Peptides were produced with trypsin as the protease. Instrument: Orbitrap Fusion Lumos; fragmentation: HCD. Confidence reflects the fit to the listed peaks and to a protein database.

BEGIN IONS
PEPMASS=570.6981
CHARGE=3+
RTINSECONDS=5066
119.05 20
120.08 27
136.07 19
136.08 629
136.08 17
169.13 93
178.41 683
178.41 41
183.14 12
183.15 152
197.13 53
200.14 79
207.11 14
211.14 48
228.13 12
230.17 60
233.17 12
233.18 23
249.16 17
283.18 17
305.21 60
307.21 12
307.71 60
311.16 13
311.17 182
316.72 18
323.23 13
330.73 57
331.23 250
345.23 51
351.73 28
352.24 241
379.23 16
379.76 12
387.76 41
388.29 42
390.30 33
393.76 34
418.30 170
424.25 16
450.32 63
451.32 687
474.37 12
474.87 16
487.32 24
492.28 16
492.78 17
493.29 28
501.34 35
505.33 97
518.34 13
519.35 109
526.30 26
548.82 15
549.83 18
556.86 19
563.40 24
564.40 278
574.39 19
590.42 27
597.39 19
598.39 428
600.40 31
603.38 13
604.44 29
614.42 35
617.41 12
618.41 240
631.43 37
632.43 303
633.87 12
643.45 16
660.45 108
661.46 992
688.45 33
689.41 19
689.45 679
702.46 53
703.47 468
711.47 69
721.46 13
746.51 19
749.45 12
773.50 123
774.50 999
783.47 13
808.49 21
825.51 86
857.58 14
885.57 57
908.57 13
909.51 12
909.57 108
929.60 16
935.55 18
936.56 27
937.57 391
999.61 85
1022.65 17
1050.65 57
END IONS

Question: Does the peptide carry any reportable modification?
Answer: Yes. Modification list: a TMTpro tag on the N-terminus and a TMTpro tag on K10.

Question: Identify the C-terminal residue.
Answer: Lysine (K)

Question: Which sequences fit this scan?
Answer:
- (tmtpro)-LSLAPVNIFK(tmtpro) [99%]

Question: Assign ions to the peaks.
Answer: imm(F) (120.08); whole tag (305.21); int(PVN) (311.17); a1 (390.30); b1 (418.30); int(PVNI) (424.25); y1 (451.32); b2-H2O (487.32); b2 (505.33); a3 (590.42); y2 (598.39); b3-H2O (600.40); y8(2+) (603.38); b3 (618.41); a4 (661.46); b4 (689.45); y3 (711.47); y4-NH3 (808.49); y4 (825.51); a6 (857.58); b6 (885.57); b7 (999.61)